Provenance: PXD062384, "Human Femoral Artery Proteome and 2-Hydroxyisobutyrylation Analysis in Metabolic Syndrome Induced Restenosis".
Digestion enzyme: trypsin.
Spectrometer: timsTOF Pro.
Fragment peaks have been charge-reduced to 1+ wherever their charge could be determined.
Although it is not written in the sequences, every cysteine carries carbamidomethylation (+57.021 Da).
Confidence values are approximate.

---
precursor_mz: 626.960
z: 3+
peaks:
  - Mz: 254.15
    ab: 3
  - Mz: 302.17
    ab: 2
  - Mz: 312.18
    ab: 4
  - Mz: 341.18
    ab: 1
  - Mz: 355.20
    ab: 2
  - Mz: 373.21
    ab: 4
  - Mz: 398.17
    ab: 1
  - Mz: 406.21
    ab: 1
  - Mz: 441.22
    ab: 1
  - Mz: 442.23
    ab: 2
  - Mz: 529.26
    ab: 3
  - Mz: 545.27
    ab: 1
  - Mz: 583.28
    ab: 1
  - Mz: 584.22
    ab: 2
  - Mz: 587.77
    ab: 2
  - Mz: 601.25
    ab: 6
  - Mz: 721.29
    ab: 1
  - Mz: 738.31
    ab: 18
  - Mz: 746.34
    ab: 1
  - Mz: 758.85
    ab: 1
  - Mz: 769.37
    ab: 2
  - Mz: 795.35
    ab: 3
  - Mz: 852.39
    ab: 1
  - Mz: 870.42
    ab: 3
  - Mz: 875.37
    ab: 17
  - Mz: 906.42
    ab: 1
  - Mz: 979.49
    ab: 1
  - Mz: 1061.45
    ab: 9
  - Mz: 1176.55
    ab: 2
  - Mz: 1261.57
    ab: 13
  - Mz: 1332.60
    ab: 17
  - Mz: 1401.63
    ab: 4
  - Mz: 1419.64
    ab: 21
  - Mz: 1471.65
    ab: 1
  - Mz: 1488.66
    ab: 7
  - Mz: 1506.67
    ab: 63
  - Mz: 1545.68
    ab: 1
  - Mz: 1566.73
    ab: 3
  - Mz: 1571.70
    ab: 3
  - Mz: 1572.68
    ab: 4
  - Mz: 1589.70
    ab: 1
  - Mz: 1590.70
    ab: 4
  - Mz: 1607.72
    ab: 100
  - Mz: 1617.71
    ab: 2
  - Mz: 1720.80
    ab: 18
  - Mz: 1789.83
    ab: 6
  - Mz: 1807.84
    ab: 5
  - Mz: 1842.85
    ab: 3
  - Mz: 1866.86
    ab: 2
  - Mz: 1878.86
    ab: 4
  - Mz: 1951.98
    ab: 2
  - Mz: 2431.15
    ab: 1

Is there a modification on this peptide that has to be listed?
Modifications to report: none.

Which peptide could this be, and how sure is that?
- ASITSSASLWHHCEHR (high)

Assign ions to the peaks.
312.18 y2; 441.22 y3; 601.25 y4; 738.31 y5; 875.37 y6; 1061.45 y7; 587.77 y8^2+; 1261.57 y9; 1332.60 y10; 1419.64 y11; 1506.67 y12; 1607.72 y13; 1720.80 y14; 1807.84 y15; 373.21 b4; 584.22 y4-17; 721.29 y5-17; 1401.63 y11-18; 1488.66 y12-18; 1589.70 y13-18; 1590.70 y13-17; 795.35 y13-18^2+; 852.39 y14-17^2+; 1789.83 y15-18; 254.15 b3-18; 355.20 b4-18; 442.23 b5-18; 529.26 b6-18; 1878.86 precursor; 302.17 internal-SIT

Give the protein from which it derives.
Inositol 1,4,5-triphosphate receptor associated 1 (IRAG1, Q9Y6F6), residues 570 to 585.